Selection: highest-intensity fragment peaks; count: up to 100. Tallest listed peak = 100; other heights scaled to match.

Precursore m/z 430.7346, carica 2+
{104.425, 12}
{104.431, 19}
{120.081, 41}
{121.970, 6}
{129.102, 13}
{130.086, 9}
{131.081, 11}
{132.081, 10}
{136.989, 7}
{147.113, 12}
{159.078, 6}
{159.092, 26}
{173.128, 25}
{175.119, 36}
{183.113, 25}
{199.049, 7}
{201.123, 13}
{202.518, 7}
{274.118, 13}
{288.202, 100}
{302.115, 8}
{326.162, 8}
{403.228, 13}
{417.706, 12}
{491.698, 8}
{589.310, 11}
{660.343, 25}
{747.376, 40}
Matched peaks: y2+ at 288.20; y6+ at 747.38; y1+ at 175.12; immonium W at 159.09; a2+ at 173.13; b2-H2O+ at 183.11; y5+ at 660.34; b2+ at 201.12; y3+ at 403.23; internal-WD-CO at 274.12; y4+ at 589.31; internal-SA-CO at 131.08; internal-WD at 302.12; internal-SA at 159.08
Match: LSAWDLR
Match probability: 99%
PTMs: none
Explained intensity: 67%
Cleavages seen: 6 of 6
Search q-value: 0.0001
Protein: ATP-binding protein Uup (uup, A0ABR4RAA0)
Observed mass: 859.455 Da

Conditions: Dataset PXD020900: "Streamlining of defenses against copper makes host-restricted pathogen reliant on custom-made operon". The analysed material came from Bordetella bronchiseptica. Experimental condition: material: cells; medium: Stainer-Scholte medium. The peptides come from proteins digested with trypsin. Instrument | Q Exactive.